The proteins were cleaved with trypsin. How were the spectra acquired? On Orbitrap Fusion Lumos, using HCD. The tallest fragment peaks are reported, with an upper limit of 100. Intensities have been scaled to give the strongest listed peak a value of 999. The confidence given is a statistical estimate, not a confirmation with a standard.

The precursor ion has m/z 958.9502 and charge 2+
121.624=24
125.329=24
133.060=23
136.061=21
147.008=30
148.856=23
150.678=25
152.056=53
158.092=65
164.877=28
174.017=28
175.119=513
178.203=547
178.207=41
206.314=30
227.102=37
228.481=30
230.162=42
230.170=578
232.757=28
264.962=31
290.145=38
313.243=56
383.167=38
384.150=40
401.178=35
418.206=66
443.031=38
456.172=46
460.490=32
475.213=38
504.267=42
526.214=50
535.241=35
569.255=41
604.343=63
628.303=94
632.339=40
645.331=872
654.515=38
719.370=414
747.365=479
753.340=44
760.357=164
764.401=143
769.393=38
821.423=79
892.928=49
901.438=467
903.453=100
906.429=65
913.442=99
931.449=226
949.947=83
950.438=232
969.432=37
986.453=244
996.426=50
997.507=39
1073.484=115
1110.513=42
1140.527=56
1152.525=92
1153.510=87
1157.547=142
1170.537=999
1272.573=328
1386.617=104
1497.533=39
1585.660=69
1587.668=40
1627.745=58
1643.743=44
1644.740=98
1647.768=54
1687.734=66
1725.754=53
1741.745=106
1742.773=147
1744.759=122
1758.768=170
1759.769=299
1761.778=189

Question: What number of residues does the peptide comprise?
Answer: The peptide has 14 residues.

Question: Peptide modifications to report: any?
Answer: Yes. To be listed: carbamidomethylation on C2 and a TMT 6/10/11-plex tag on K4.

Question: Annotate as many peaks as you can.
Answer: 1170.537 = y10, 645.331 = y5, 230.170 = whole tag, 175.119 = y1, 747.365 = b4, 901.438 = y13^2, 719.370 = a4, 1272.573 = b9, 986.453 = y8, 950.438 = precursor-17^2, 931.449 = b6, 760.357 = y6, 1742.773 = b13, 764.401 = y11^2, 1157.547 = b8, 1073.484 = y9, 1386.617 = b10, 903.453 = a6, 913.442 = b6-18, 628.303 = y5-17, 1152.525 = y10-18, 1153.510 = y10-17, 949.947 = precursor-18^2, 821.423 = y12^2, 418.206 = y3, 158.092 = y1-17, 1627.745 = b12, 1140.527 = b8-17, 1725.754 = b13-17, 526.214 = internal-PSPED, 892.928 = y13-17^2, 456.172 = internal-PEDN, 569.255 = internal-PEDNI, 632.339 = internal-C(cam)NK(tmt), 290.145 = y2, 227.102 = internal-PE, 969.432 = y8-17, 401.178 = y3-17

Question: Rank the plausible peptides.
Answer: DC(cam)NK(tmt)PSPEDNIQDR
Confidence in the match: secure
Close rivals: none in contention

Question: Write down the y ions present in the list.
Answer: y1, y2, y3, y5, y6, y8, y9, y10, y11, y12 and y13.